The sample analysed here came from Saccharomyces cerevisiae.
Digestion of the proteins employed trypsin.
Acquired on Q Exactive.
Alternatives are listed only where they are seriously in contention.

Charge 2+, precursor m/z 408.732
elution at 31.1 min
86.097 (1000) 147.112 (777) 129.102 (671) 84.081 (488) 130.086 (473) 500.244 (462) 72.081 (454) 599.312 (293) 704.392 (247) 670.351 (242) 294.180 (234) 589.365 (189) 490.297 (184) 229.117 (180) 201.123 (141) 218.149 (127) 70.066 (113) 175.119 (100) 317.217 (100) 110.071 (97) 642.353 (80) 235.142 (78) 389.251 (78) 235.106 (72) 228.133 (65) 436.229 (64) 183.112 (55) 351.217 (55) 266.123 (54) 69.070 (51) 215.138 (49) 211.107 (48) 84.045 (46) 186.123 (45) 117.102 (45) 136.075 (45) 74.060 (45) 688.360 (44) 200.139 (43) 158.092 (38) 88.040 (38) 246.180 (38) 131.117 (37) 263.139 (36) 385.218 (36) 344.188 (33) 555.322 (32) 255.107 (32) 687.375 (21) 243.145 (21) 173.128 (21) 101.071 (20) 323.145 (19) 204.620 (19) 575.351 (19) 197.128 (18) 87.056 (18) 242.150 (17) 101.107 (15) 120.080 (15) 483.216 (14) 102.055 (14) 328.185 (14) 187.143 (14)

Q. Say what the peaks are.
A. 147.112: y1 | 218.149: y2 | 317.217: y3 | 351.217: y6++ | 385.218: b3 | 500.244: b4 | 599.312: b5 | 670.351: b6 | 129.102: y1-H2O | 130.086: y1-NH3 | 200.139: y2-H2O | 201.123: y2-NH3 | 255.107: b2-NH3 | 483.216: b4-NH3 | 88.040: a1 | 642.353: a6 | 229.117: int(LD) | 328.185: int(LDV) | 72.081: imm. V | 84.081: imm. K-NH3 | 86.097: imm. L/I | 101.107: imm. K

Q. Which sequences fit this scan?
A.
1) DRLDVAK 0.95

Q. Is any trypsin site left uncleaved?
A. Total missed: 1 (after R2).

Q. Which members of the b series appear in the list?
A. b3, b4, b5 and b6.